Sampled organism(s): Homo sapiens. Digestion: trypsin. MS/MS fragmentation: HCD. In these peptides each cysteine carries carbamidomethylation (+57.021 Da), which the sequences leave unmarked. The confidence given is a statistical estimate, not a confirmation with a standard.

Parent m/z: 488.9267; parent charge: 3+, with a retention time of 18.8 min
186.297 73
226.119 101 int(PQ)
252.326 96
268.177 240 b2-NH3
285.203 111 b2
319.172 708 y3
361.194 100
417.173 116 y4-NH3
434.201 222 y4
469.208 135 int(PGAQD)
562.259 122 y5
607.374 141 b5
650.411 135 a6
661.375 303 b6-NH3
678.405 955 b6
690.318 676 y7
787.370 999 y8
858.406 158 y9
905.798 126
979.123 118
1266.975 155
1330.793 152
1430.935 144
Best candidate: KRPPQAPGAQDSGR
Confidence in the match: 99%
Close rivals: none in contention
Mods: none
Explained intensity: 84%
Source protein: Max dimerization protein 3 (MXD3, Q9BW11)
Protein positions: 46-59
Taxon: Homo sapiens
Order not shown by the fragments: K1-R2, P3-Q5, G8-A9, S12-R14